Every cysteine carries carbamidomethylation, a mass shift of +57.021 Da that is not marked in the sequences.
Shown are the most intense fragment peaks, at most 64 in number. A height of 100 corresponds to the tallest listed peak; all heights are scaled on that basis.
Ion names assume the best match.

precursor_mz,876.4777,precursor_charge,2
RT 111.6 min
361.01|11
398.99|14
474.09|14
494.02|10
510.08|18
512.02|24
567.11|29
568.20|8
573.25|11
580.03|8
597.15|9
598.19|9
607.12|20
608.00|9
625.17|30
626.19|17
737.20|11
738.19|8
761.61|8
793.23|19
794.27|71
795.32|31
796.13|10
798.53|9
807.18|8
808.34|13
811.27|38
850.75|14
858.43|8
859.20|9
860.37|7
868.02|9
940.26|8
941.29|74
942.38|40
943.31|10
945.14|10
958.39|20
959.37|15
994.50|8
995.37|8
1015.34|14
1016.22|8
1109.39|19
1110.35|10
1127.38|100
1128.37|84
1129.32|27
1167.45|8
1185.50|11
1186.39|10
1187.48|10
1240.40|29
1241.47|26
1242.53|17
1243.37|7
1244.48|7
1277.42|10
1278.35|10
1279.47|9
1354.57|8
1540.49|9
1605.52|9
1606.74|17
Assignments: 1127.38 [y(10)] | 1128.37 [y(10) isotope] | 941.29 [y(9)] | 794.27 [y(8)] | 942.38 [y(9) isotope] | 811.27 [b(7)] | 795.32 [y(8) isotope] | 625.17 [b(6)] | 1240.40 [y(11)] | 567.11 [y(5)] | 1241.47 [y(11) isotope] | 512.02 [b(5)] | 958.39 [b(8)] | 607.12 [b(6)-H2O] | 1109.39 [y(10)-H2O] | 793.23 [b(7)-H2O] | 510.08 [y(4)] | 959.37 [b(8) isotope] | 398.99 [b(4)] | 1015.34 [b(9)] | 1185.50 [b(11)] | 737.20 [y(7)] | 494.02 [b(5)-H2O] | 1186.39 [b(11) isotope] | 597.15 [a(6)] | 1605.52 [b(15)] | 608.00 [b(6)-H2O isotope] | 940.26 [b(8)-H2O] | 568.20 [y(5) isotope] | 1167.45 [b(11)-H2O] | 1016.22 [b(9) isotope]
Hits:
* SPVDLLWFGGIGTYVK (confidence 0.90)
Modifications: none
Elemental formula: C85H126N18O22
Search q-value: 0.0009
Observed mass: 1750.941 Da
Residues whose order the peaks leave open: S1-D4, G10-I11, T13-V15

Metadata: The sample analysed here came from Rhizobium cf. leguminosarum. The sample: material: whole cell lysate; treatment: sulfoquinovose. Enzymatic digestion was performed using trypsin. Spectra were acquired by CID fragmentation; the instrument was LTQ Orbitrap Elite. The fragment scans are low resolution (about ±0.5 m/z).